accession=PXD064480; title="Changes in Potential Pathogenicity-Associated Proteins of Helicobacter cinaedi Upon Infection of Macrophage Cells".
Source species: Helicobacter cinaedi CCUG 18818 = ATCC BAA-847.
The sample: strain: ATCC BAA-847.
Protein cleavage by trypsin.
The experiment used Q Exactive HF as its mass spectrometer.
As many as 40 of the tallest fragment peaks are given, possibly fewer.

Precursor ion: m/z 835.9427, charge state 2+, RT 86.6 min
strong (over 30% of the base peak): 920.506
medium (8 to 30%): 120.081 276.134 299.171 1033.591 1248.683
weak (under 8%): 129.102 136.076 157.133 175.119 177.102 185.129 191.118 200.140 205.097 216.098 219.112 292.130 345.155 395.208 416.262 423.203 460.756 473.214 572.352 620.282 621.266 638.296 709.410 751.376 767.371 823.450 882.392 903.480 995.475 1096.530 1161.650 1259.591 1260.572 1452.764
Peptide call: AFGFSQIPNHGVGLAR, 0.99
Mods: none
Precursor error: +1.2 ppm
Intensity explained: 84%
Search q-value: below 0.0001
Protein: Phosphoenolpyruvate synthase (ppsA, A0AAI8QG50)
Location: 506-521
Protein's organism: Helicobacter cinaedi
Observed mass: 1669.871 Da
Peak annotations:
| m/z | ion |
|---|---|
| 120.081 | immonium F |
| 157.133 | int LA-CO |
| 175.119 | y1+ |
| 177.102 | int FG-CO |
| 185.129 | int LA |
| 191.118 | a2+ |
| 205.097 | int FG |
| 216.098 | int SQ |
| 219.112 | b2+ |
| 276.134 | b3+ |
| 292.130 | int GFS |
| 395.208 | a4+ |
| 416.262 | y4+ |
| 423.203 | b4+ |
| 460.756 | y9++ |
| 572.352 | y6+ |
| 620.282 | b6-H2O+ |
| 621.266 | b6-NH3+ |
| 638.296 | b6+ |
| 709.410 | y7+ |
| 751.376 | b7+ |
| 823.450 | y8+ |
| 903.480 | y9-NH3+ |
| 920.506 | y9+ |
| 1033.591 | y10+ |
| 1161.650 | y11+ |
| 1248.683 | y12+ |
| 1452.764 | y14+ |